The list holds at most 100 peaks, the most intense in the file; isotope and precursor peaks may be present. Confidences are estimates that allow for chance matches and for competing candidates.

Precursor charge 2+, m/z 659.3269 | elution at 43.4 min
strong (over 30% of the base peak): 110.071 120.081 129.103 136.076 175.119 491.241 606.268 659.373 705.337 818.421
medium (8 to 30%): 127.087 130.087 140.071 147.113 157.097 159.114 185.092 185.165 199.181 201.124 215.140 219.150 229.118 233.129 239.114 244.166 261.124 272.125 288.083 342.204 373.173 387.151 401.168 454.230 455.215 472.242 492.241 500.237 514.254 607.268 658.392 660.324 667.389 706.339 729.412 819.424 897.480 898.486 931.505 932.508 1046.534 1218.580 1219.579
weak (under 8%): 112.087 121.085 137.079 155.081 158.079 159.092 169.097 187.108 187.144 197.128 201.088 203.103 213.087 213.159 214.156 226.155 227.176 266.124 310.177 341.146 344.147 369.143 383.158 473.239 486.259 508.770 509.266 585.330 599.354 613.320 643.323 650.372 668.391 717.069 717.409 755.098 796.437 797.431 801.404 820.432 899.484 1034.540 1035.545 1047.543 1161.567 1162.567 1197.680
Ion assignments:
- y1 +R, 175.119
- y5, 491.241
- y6 +D, 606.268
- y7 +V, 705.337
- y8 +L, 818.421
- y9 +L, 931.505
- y10 +D, 1046.534
- y11 +D, 1161.567
- y12 +G, 1218.580
- b2 +VG, 157.097
- b3 +D, 272.125
- b4 +D, 387.151
- b5 +L, 500.237
- b6 +L, 613.320
- b4-H2O, 369.143
- a2, 129.103
- a5, 472.242
- a6, 585.330
- int LV-CO, 185.165
- int LL-CO, 199.181
- int DL-CO, 201.124
- int LV, 213.159
- int LL, 227.176
- int DL, 229.118
- int GDD, 288.083
- int DLL, 342.204
- int DDL, 344.147
- int GDDL, 401.168
- Imm-R-NH3, 112.087
- y5 iso1, 492.241
- y6 iso1, 607.268
- y7 iso1, 706.339
- y8 iso1, 819.424
- y8 iso2, 820.432
- y9 iso1, 932.508
- y10 iso1, 1047.543
- y11 iso1, 1162.567
- y12 iso1, 1219.579
Peptide call: VGDDLLVDGGMAR
Assignment confidence: 99%
Also possible: none
Elemental formula: C54H92N16O20S; Calculated monoisotopic mass: 1316.6395 Da; Backbone bonds with an ion: 9 of 12; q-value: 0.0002; Measured neutral mass: 1316.639 Da

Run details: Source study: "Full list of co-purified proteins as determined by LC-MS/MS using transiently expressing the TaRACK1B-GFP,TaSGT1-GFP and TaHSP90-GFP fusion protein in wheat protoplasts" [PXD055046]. The sample derives from Triticum aestivum. Digestion enzyme: trypsin. Precursors were fragmented using HCD.